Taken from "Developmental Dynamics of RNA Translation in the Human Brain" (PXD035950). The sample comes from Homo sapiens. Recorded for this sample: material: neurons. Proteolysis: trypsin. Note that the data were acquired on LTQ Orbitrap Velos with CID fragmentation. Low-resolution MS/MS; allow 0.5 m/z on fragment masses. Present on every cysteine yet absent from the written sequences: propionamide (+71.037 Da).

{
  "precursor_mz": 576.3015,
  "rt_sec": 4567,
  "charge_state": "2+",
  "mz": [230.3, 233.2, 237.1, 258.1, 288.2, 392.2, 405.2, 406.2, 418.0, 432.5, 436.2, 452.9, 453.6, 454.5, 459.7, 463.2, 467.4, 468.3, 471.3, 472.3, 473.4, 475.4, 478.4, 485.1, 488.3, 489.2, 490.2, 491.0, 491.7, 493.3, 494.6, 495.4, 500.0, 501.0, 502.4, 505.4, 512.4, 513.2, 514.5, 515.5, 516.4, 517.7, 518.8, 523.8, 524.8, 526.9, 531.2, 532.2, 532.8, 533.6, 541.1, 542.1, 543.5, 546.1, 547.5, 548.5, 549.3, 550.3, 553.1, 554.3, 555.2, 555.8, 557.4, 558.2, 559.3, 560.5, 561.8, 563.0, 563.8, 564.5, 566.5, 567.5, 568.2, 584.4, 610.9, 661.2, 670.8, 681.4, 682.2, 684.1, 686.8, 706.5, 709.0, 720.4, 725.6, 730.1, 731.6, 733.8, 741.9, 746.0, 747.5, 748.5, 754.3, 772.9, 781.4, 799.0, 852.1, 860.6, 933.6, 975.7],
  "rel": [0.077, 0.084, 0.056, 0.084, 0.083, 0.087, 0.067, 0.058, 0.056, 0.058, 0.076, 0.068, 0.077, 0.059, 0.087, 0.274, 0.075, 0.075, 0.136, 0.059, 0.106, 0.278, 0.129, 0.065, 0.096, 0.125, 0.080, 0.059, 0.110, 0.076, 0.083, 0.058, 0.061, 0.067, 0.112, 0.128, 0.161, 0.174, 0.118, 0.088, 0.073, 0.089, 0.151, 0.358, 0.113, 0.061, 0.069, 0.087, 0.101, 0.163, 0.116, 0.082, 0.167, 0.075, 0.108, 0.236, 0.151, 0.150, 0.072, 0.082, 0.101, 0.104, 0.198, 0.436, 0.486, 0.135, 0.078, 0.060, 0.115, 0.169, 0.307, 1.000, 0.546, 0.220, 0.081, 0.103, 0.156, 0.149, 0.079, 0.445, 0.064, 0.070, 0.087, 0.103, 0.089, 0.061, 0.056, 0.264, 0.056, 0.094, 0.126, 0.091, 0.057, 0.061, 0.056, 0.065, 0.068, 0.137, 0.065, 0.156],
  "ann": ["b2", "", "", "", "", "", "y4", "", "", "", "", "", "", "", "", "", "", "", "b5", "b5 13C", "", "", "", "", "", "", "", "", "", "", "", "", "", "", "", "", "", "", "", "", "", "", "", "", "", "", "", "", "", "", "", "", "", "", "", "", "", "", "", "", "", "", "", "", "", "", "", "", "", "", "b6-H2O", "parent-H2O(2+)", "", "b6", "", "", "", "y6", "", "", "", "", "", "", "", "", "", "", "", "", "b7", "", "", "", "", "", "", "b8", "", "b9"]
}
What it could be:
* TQLGAIYIDAS (firm, 99%)
Modifications: none
Calculated mass: 1150.5870 Da
Precursor mass error: +1.3 ppm
Explained intensity: 18%
Bond coverage: 6 of 10
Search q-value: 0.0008
Protein: Nuclear transport factor 2 (NUTF2, P61970)
Protein's organism: Homo sapiens
Observed mass: 1150.588 Da
Cleavage: one end was not made by the enzyme
Order taken from the database: T1-Q2, L3-A5, A10-S11